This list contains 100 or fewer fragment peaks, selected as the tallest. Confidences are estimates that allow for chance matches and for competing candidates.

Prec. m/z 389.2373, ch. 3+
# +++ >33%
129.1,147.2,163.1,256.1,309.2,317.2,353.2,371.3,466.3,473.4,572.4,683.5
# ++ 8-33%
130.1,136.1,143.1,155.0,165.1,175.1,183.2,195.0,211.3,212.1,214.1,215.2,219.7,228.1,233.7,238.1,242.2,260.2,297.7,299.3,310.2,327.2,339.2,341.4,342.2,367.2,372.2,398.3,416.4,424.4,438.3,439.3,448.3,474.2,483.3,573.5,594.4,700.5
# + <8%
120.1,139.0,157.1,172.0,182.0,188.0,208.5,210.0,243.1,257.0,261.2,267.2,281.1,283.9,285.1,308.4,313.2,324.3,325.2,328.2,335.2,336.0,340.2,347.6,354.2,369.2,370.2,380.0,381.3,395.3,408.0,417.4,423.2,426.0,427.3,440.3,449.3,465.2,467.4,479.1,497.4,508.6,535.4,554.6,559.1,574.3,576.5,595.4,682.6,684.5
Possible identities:
  PGTPLQVGVGLK [confident]
Calculated monoisotopic mass: 1164.6867 Da | Share of listed intensity explained: 45% | Bond coverage: 9 of 11
Annotated peaks:
  129.1 y_1-H2O
  147.2 y_1
  155.0 b_2
  228.1 a_3
  242.2 y_2-H2O
  256.1 b_3
  260.2 y_2
  297.7 b_6++
  317.2 y_3
  335.2 b_4-H2O
  353.2 b_4
  354.2 b_4 iso1
  398.3 y_4-H2O
  416.4 y_4 or b_9-H2O++
  448.3 b_5-H2O
  449.3 b_5-H2O iso1
  466.3 b_5
  467.4 b_5 iso1
  473.4 y_5
  474.2 y_5 iso1
  572.4 y_6
  573.5 y_6 iso1
  594.4 b_6
  595.4 b_6 iso1
  700.5 y_7

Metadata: Enzyme: trypsin. Precursors were fragmented using HCD; instrument: Orbitrap Fusion. Expect fragment mass errors of up to 0.5 m/z.